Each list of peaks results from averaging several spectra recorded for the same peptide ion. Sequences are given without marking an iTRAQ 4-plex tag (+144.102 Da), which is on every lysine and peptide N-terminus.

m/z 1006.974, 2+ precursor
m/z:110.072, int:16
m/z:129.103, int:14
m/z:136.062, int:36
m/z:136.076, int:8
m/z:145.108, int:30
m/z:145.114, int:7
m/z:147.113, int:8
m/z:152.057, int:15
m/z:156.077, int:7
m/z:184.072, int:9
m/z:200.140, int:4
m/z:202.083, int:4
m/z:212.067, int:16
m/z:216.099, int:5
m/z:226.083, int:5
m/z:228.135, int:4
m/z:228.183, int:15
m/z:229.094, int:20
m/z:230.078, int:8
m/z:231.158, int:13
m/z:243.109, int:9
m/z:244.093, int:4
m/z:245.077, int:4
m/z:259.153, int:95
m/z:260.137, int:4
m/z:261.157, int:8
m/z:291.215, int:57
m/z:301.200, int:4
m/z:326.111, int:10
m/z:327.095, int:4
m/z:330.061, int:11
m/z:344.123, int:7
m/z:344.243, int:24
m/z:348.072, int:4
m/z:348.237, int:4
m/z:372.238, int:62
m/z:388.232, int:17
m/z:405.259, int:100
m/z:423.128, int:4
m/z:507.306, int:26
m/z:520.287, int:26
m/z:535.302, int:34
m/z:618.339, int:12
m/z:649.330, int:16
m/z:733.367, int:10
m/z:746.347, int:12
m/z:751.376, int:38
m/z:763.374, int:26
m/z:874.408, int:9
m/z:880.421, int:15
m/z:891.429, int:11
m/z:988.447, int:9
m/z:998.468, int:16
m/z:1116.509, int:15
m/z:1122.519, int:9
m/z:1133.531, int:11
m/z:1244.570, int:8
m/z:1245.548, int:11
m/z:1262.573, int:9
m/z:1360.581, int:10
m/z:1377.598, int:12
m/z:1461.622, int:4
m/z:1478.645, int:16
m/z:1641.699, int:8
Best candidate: NIYTDEQNQNEDNK - confident, 99%
Monoisotopic mass: 2011.9327 Da
Ion assignments:
y1: 291.215
y2: 405.259
y3: 520.287
y4: 649.330
y5: 763.374
y6: 891.429
y8: 1133.531
y9: 1262.573
y10: 1377.598
y11: 1478.645
y12: 1641.699
b1: 259.153
b2: 372.238
b3: 535.302
b5: 751.376
b6: 880.421
b8: 1122.519
y2-17: 388.232
y5-17: 746.347
y6-17: 874.408
y7-17: 988.447
y8-17: 1116.509
y9-18: 1244.570
y9-17: 1245.548
y10-17: 1360.581
y11-17: 1461.622
b4-18: 618.339
b5-18: 733.367
a1: 231.158
a2: 344.243
a3: 507.306
prec-17(2+): 998.468
int. DN-28: 202.083
int. NE-28: 216.099
int. NE-18: 226.083
int. DN: 230.078
int. QN: 243.109
int. NE: 244.093
int. DE: 245.077
Imm-Y: 136.076
tag ion: 145.108

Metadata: Derived from Plasmodium falciparum. Frag. method: HCD.